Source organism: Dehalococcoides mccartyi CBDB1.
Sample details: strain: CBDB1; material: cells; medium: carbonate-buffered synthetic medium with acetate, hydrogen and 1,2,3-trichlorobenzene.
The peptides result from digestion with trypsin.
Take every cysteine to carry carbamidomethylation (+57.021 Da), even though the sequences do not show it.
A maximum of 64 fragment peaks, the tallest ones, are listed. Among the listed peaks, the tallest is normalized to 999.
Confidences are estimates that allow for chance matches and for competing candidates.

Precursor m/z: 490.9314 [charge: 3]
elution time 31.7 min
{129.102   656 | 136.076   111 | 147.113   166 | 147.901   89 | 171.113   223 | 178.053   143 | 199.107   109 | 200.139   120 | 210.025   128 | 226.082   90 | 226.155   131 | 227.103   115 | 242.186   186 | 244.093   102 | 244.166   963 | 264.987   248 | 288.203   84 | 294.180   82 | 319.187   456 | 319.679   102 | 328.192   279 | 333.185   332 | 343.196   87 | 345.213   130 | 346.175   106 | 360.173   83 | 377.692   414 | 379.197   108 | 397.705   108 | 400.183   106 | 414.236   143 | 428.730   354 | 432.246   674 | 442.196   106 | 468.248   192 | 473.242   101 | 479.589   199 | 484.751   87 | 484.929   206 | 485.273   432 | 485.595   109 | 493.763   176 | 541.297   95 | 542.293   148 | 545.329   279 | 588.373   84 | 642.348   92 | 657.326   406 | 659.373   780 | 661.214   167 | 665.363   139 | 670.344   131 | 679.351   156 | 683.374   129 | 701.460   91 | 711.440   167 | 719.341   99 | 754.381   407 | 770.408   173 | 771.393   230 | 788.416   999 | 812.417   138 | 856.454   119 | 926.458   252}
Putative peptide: LKENPTENISTPK (confident)
Modified residues: none; Theoretical neutral mass: 1469.7726 Da; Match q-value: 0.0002
Explained peaks:
147.11 y1
244.17 y2
345.21 y3
432.25 y4
545.33 y5
659.37 y6
788.42 y7
493.76 y9^2+
679.35 y12^2+
242.19 b2
485.27 b4
683.37 b6
812.42 b7
926.46 b8
129.10 y1-H2O
226.16 y2-H2O
414.24 y4-H2O
642.35 y6-NH3
770.41 y7-H2O
771.39 y7-NH3
484.75 y9-H2O^2+
670.34 y12-H2O^2+
468.25 b4-NH3
665.36 b6-H2O
333.19 b6-H2O^2+
397.71 b7-H2O^2+
484.93 prec-H2O^3+
171.11 int PT-CO
199.11 int PT
226.08 int EN-H2O
244.09 int EN
442.20 int ENPT